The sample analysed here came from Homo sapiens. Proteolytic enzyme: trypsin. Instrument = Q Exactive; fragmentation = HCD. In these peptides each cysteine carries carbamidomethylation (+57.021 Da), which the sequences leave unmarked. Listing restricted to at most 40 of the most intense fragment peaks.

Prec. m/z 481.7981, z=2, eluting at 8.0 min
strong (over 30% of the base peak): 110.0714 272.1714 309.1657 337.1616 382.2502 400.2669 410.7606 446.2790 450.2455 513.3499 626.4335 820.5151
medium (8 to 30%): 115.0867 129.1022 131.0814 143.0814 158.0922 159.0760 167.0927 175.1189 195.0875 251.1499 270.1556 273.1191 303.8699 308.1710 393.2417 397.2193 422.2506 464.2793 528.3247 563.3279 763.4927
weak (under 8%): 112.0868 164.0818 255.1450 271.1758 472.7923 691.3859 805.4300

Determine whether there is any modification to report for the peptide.
None.

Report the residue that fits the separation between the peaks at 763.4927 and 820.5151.
Taking the difference yields 57.0224, in agreement with glycine (G), residue mass 57.0215.

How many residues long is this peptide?
It has 9 residues.

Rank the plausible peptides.
AAGHLLKPR
Reliability: very strong, 99%

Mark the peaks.
y5 = 626.43; y4 = 513.35; y6^2+ = 382.25; y7^2+ = 410.76; immonium H = 110.07; y2 = 272.17; y8^2+ = 446.28; y3 = 400.27; a4 = 309.17; b4 = 337.16; y7 = 820.52; b5 = 450.25; y1 = 175.12; internal GH = 195.09; a5 = 422.25; internal GH-28 = 167.09; a2 = 115.09; internal GHL = 308.17; y6 = 763.49; b6 = 563.33; internal HL = 251.15; y1-17 = 158.09; b2 = 143.08; y2-17 = 255.15; immonium R-17 = 112.09; prec-18^2+ = 472.79

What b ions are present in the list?
b2, b4, b5 and b6.